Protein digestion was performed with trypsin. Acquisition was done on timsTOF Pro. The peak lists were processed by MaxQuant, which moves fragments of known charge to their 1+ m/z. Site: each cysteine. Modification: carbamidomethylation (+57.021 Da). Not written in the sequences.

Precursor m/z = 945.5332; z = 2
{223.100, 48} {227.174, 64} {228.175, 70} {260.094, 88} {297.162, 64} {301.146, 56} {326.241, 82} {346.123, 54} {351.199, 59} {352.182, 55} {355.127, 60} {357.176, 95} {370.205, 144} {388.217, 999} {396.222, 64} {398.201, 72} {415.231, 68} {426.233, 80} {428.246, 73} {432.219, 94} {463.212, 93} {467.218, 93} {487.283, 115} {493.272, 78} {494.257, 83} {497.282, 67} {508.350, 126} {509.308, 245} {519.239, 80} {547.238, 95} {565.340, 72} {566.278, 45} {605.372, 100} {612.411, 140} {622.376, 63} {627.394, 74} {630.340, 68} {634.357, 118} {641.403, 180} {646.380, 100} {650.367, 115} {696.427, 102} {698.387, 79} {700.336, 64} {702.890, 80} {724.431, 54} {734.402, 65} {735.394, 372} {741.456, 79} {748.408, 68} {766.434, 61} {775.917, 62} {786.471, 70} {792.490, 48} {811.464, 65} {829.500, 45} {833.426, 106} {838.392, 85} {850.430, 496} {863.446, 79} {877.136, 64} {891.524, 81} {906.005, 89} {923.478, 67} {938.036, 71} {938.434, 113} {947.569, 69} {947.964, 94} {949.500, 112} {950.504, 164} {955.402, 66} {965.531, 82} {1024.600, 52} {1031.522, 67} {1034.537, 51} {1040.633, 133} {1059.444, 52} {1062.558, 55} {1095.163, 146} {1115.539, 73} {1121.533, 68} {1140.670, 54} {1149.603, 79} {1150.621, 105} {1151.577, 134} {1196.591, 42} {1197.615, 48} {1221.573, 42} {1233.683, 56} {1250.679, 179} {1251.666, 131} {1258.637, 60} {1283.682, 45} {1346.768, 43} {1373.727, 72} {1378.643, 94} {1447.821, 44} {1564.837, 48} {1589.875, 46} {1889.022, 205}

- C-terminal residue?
  It is lysine (K).

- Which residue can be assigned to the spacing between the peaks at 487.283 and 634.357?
  The interval measures 147.074 and matches phenylalanine (F), residue mass 147.068.

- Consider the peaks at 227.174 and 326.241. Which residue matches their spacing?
  Difference 99.067, in line with valine (V) (residue mass 99.068).

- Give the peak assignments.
  227.174 b_2+ | 326.241 b_3+ | 370.205 y_4-H2O+ | 388.217 y_4+ | 487.283 y_5+ | 509.308 b_5-H2O+ | 634.357 y_6+ | 724.431 b_7-NH3+ | 735.394 y_7+ | 741.456 b_7+ | 811.464 b_8-NH3+ | 850.430 y_8+ | 949.500 y_9+ | 1040.633 b_10+ | 1149.603 y_11+ | 1250.679 y_12+ | 1564.837 y_15+

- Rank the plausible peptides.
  {"ILVNSITSLVN[Deamidated]TFVPSGK": "high"}

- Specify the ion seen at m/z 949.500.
  For m/z 949.500, the assignment is y_9+: the last 9 residues (VNTFVPSGK), charge 1+.

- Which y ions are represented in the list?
  y4, y5, y6, y7, y8, y9, y11, y12 and y15.